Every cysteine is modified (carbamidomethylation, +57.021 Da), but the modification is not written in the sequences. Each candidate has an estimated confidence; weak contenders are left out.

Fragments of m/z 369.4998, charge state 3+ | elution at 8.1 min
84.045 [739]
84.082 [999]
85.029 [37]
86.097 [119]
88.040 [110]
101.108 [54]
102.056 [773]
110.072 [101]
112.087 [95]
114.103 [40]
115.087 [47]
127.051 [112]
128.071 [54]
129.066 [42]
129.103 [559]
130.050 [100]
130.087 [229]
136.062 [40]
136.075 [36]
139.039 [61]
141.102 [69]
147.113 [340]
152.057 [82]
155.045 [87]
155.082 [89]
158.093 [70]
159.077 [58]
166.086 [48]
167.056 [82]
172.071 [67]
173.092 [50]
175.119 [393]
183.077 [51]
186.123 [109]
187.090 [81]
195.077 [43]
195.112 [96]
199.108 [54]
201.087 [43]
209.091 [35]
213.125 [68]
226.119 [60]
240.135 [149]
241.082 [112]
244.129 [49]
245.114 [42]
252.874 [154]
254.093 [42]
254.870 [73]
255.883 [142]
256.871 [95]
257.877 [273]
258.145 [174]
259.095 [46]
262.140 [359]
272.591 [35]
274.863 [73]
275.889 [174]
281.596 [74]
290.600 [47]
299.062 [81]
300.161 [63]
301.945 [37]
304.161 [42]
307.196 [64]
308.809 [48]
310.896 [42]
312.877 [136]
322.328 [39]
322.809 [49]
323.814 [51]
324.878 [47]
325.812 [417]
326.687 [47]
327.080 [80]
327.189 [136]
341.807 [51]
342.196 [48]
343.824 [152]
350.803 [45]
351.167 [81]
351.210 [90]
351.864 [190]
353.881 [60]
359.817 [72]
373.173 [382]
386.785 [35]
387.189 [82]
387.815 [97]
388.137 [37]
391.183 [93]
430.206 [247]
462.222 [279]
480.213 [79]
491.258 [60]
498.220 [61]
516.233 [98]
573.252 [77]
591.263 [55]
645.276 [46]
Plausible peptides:
1. KEEEEAEDK	0.99
Modified residues: none; Calculated monoisotopic mass: 1105.4775 Da; Mass error: +0.1 ppm; Share of listed intensity explained: 47%; Cleavages seen: 7 of 8; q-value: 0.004; Organism: Homo sapiens; Neutral mass: 1105.478 Da
Assignments: immonium K-NH3 84.082, immonium E 102.056, immonium E-H2O 84.045, y1-H2O 129.103, y3-H2O 373.173, y2 262.140, y1 147.113, y4 462.222, y1-NH3 130.087, b2 258.145, b2-H2O 240.135, immonium D 88.040, b4 516.233, y3 391.183, b3 387.189, y3-H2O++ 187.090, y5-H2O 573.252, b4-H2O 498.220, y5 591.263, a1 101.108, y2-H2O 244.129, b5 645.276, y2-NH3 245.114, internal EEE 388.137

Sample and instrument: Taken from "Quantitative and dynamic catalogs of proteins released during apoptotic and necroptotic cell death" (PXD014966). The sample is from Homo sapiens. Experimental condition: time: 7 h; method: label-free. Proteins were cut into peptides with trypsin. The peptide ions were fragmented by HCD.